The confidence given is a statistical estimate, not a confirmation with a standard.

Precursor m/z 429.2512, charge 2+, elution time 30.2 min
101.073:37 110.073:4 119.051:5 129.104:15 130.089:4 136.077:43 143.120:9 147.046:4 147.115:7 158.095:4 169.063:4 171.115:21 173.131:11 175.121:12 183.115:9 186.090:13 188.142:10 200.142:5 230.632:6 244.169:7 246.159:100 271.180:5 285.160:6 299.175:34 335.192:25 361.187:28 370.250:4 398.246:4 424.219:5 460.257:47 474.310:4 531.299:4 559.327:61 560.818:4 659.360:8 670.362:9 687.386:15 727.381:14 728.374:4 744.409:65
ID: LGQVVDAR
Chance of being right: 0.99
Theoretical neutral mass: 856.4767 Da; Precursor mass error: +13.0 ppm; Explained intensity: 77%; Cleavages seen: 7 of 7; Residues whose order the peaks leave open: none
Fragment annotation: 246.159 = y2, 744.409 = y7, 559.327 = y5, 460.257 = y4, 101.073 = imm(Q), 299.175 = b3, 361.187 = y3, 335.192 = y6-H2O++, 171.115 = b2, 687.386 = y6, 727.381 = y7-NH3, 186.090 = internal GQ, 175.121 = y1, 670.362 = y6-NH3, 143.120 = a2, 285.160 = internal GQV, 230.632 = y4++, 271.180 = a3, 370.250 = a4, 158.095 = y1-NH3, 398.246 = b4

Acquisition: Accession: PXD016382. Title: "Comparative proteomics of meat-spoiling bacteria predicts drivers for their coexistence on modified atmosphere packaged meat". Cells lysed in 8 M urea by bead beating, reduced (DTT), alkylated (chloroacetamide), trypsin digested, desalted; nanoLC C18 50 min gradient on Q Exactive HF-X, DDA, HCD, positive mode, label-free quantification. The sample: material: bacterial cells; medium: meat simulation medium; time: exponential growth phase. Digest: trypsin. Which instrument and fragmentation? Q Exactive HF-X and HCD.